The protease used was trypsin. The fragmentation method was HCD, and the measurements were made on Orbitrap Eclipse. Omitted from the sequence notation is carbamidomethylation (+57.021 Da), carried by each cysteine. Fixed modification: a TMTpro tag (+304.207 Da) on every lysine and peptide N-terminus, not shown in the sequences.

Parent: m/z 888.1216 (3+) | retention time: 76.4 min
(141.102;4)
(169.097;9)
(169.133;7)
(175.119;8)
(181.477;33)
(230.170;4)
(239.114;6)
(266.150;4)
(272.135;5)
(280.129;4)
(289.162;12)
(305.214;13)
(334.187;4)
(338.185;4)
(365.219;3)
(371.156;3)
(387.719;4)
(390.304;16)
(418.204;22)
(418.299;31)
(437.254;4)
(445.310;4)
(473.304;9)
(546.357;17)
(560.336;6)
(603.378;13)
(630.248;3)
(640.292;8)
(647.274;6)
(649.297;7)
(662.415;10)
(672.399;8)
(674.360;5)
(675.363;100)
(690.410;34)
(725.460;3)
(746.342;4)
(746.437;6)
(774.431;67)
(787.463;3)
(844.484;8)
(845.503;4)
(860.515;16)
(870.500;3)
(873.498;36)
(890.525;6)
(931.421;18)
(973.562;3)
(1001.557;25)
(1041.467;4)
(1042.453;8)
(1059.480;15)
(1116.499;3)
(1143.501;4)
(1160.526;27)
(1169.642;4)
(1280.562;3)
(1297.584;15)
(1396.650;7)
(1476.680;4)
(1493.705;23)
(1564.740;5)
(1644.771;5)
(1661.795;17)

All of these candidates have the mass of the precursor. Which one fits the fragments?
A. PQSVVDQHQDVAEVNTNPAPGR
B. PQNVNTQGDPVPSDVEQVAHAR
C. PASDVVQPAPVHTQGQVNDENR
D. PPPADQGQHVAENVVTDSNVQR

PASDVVQPAPVHTQGQVNDENR (C).

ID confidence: confident, 99%
Annotation: y1 = 175.119 | y2 = 289.162 | y3 = 418.204 | y5 = 647.274 | y6 = 746.342 | y8 = 931.421 | y9 = 1059.480 | y10 = 1160.526 | y11 = 1297.584 | y11(2+) = 649.297 | y12 = 1396.650 | y13 = 1493.705 | y14 = 1564.740 | y15 = 1661.795 | b2 = 473.304 | b3 = 560.336 | b4 = 675.363 | b5 = 774.431 | b6 = 873.498 | b7 = 1001.557 | b9 = 1169.642 | y2-17 = 272.135 | y5-17 = 630.248 | y9-18 = 1041.467 | y9-17 = 1042.453 | y10-17 = 1143.501 | y11-17 = 1280.562 | y11-18(2+) = 640.292 | y13-17 = 1476.680 | y15-17 = 1644.771 | a2 = 445.310 | a5 = 746.437 | a6 = 845.503 | a7 = 973.562 | int PA-28 = 141.102 | int PA = 169.097 | int HT = 239.114 | int PAP = 266.150 | int PVH = 334.187 | int PAPV = 365.219 | intact tag = 305.214